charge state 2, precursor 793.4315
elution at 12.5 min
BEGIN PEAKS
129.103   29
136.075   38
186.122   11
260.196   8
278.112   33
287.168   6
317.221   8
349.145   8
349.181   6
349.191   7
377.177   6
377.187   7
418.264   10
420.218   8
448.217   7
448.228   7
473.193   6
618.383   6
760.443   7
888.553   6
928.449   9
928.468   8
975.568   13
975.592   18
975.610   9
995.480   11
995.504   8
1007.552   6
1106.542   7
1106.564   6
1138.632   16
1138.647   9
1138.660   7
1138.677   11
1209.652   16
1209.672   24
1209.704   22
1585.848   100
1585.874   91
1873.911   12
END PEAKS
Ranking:
* GGYVAYSKAATVTGKL	very high, 99%
Modifications: none; Chemical formula: C72H116N18O22; Precursor error: -1.7 ppm; Bond coverage: 10 of 15; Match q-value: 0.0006; From protein: Transferrin receptor protein 1 (TFRC, P02786); Protein positions: 217-232; Organism: Homo sapiens; Precursor neutral mass: 1584.848 Da
Fragment matches: 260.20 is y_2, 317.22 is y_3, 418.26 is y_4, 618.38 is y_6, 760.44 is y_8, 888.55 is y_9, 975.59 is y_10, 1138.65 is y_11, 1209.67 is y_12, 278.11 is b_3, 377.18 is b_4, 448.22 is b_5, 1585.85 is prec, 287.17 is int(SKA), 136.08 is Y immonium

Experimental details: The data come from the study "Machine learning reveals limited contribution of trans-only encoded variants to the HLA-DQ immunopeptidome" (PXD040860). Taxon: Homo sapiens. HLA-DQ-bound peptides were purified with an HLA-DQ-specific antibody from 16 HLA-homozygous B lymphoblastoid cell lines covering 14 frequent HLA-DQ molecules. The data were used to train and evaluate a peptide presentation predictor and to test whether trans-only HLA-DQ alpha/beta variants contribute to the HLA-DQ immunopeptidome. Each cell line's eluate was fractionated by reversed-phase HPLC, and each fraction was run separately. Recorded for this sample: run type: fraction series; strain: IHW09090; material: HLA-homozygous B lymphoblastoid cells; medium: RPMI with 15% fetal bovine serum and sodium pyruvate; extract: HLA-DQ-bound peptides (SPVL3 antibody affinity eluate); fraction: RP-HPLC fraction 19. The experiment did not involve protease digestion of the sample. MS/MS acquired on TripleTOF 5600.